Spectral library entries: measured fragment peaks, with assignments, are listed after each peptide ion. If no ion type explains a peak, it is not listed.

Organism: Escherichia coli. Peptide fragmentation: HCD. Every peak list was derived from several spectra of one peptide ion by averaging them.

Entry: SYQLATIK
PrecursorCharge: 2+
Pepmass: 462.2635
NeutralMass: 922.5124
x: [74.061, 84.045, 84.081, 86.097, 101.071, 129.102, 130.087, 136.076, 147.113, 223.108, 251.103, 260.197, 313.187, 361.244, 414.235, 432.281, 545.365, 656.398, 673.424]
h: [39, 236, 142, 668, 315, 138, 102, 424, 213, 999, 64, 91, 29, 84, 28, 86, 89, 41, 66]
label: ["immonium T", "immonium Q-NH3", "immonium K-NH3", "immonium L/I", "immonium Q", "y1-H2O", "y1-NH3", "immonium Y", "y1", "a2", "b2", "y2", "internal-QLA", "y3", "internal-QLAT", "y4", "y5", "y6-NH3", "y6"]
Posterior probability: 0.99

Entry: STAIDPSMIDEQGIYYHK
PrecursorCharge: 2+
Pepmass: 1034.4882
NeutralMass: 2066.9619
x: [136.076, 147.113, 157.134, 161.092, 171.077, 185.092, 185.129, 189.087, 242.113, 260.125, 266.161, 282.109, 284.171, 300.120, 300.154, 301.129, 316.130, 345.214, 373.207, 429.216, 447.236, 470.228, 488.236, 592.285, 610.298, 780.403, 781.394, 790.881, 908.453, 1019.495, 1037.503, 1134.534, 1152.528, 1265.620, 1396.662, 1483.681, 1580.739, 1695.777]
h: [106, 62, 163, 62, 513, 96, 95, 135, 999, 456, 105, 91, 249, 64, 288, 101, 80, 149, 93, 87, 122, 85, 115, 102, 263, 155, 71, 243, 79, 87, 165, 60, 299, 191, 89, 88, 471, 176]
label: ["immonium Y", "y1", "internal-AI-CO", "a2", "b2-H2O", "internal-PS", "internal-AI", "b2", "b3-H2O", "b3", "y2-H2O", "internal-DPS-H2O", "y2", "internal-DPS", "internal-AID", "internal-YH", "internal-PSM", "a4", "b4", "internal-PSMI", "y3", "b5-H2O", "b5", "y4-H2O", "y4", "y6", "y6 isotope", "y13^2", "y7", "y8-H2O", "y8", "y9-H2O", "y9", "y10", "y11", "y12", "y13", "y14"]
Posterior probability: 0.99

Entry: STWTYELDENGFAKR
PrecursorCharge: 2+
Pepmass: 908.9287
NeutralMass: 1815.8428
x: [136.077, 159.093, 161.093, 175.120, 189.088, 237.125, 243.136, 265.120, 293.115, 303.216, 357.159, 374.253, 375.169, 394.163, 458.206, 476.218, 578.344, 621.268, 671.329, 692.388, 721.854, 806.384, 814.895, 821.433, 919.433, 936.459, 1032.525, 1049.545, 1160.575, 1161.570, 1178.588, 1341.655, 1442.702, 1628.781]
h: [84, 999, 61, 336, 126, 77, 87, 76, 69, 66, 293, 100, 105, 63, 252, 204, 108, 92, 120, 205, 144, 75, 189, 395, 62, 561, 63, 598, 85, 99, 661, 617, 414, 62]
label: ["immonium Y", "immonium W", "a2", "y1", "b2", "internal-TY-CO", "internal-EL", "internal-TY", "internal-YE", "y2", "b3-H2O", "y3", "b3", "internal-TYE", "b4-H2O", "b4", "y5", "b5-H2O", "y11^2", "y6", "y12^2", "y13-NH3^2", "y13^2", "y7", "y8-NH3", "y8", "y9-NH3", "y9", "y10-H2O", "y10-NH3", "y10", "y11", "y12", "y13"]
Posterior probability: 0.99